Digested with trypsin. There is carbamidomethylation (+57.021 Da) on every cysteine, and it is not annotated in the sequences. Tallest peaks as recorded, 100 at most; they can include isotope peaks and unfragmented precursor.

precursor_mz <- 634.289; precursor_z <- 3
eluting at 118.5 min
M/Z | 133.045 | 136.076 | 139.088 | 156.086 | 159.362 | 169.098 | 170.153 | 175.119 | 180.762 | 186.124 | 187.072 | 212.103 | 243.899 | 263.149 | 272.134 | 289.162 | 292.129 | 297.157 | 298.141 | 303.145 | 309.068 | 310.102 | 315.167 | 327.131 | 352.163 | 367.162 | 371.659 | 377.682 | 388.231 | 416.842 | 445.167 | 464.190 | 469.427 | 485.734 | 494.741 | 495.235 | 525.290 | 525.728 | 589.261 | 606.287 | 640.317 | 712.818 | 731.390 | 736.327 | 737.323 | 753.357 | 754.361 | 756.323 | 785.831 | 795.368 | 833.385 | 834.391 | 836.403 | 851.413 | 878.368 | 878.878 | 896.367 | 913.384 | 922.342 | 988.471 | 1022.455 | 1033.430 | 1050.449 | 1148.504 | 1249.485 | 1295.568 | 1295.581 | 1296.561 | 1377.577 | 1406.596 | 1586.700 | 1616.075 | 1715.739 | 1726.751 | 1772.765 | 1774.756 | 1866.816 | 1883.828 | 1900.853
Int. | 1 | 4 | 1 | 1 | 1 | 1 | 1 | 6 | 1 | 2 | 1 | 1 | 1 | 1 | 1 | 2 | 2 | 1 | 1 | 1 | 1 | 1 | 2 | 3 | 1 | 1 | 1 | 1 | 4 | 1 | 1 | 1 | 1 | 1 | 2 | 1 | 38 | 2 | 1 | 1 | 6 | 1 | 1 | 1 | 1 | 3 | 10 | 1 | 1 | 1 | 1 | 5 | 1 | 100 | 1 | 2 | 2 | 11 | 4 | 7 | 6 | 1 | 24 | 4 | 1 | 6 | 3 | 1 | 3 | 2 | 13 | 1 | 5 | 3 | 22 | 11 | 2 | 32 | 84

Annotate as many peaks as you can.
175.119  y1
289.162  y2
388.231  y3
525.290  y4
263.149  y4²⁺
640.317  y5
754.361  y6
377.682  y6²⁺
851.413  y7
988.471  y8
494.741  y8²⁺
1148.504  y9
1295.568  y10
1586.700  y12
1715.739  y13
1772.765  y14
186.124  b2
315.167  b3
606.287  b5
753.357  b6
913.384  b7
1050.449  b8
525.728  b8²⁺
1726.751  b14
272.134  y2-NH3
834.391  y7-NH3
485.734  y8-H2O²⁺
1406.596  y11-NH3
878.368  y14-NH3²⁺
169.098  b2-NH3
297.157  b3-H2O
298.141  b3-NH3
589.261  b5-NH3
736.327  b6-NH3
896.367  b7-NH3
1033.430  b8-NH3
1022.455  a8
1900.853  precursor
187.072  int GE
212.103  int PN
292.129  int YQ
327.131  int PND
352.163  int DHV
445.167  int FCH
464.190  int HPND
133.045  C(cam) immonium
136.076  Y immonium
878.878  y14-NH3²⁺ M+1
1296.561  y10 M+1

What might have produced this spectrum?
KGEYQFCHPNDHVNR
Match confidence: almost certain